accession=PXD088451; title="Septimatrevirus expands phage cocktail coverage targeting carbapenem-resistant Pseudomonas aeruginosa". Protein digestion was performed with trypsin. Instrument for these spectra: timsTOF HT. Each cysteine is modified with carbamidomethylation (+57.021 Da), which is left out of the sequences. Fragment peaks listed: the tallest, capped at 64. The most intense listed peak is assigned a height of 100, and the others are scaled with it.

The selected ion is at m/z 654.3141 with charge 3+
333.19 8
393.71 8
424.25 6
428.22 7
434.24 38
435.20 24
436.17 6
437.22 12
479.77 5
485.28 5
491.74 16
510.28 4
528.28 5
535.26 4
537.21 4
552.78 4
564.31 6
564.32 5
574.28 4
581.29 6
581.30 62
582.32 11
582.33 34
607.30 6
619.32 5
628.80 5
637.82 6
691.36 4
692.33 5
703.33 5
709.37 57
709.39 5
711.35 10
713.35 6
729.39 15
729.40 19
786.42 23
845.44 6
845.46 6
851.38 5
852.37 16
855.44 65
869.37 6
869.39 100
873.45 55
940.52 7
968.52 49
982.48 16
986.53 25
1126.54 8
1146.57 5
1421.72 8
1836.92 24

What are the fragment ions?
m/z 333.19: y3 +ASR
m/z 434.24: y4 +T
m/z 581.30: y5 +F
m/z 709.37: y6 +Q
m/z 869.39: y7 +C
m/z 435.20: y7²⁺
m/z 982.48: y8 +I
m/z 491.74: y8²⁺
m/z 535.26: y9²⁺ +S
m/z 1126.54: y10 +G
m/z 691.36: y6-H2O
m/z 692.33: y6-NH3
m/z 851.38: y7-H2O
m/z 852.37: y7-NH3
m/z 436.17: internal CQF
m/z 537.21: internal CQFT

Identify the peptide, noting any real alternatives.
(ac)-M(ox)INISAFGSICQFTASR (prob. 0.99)

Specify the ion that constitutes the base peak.
At m/z 869.39: y7, corresponding to the last 7 residues (CQFTASR), charge 1+.

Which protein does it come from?
Tail fiber protein (A0A6M4B9N9, Pseudomonas phage), residues 1 to 17.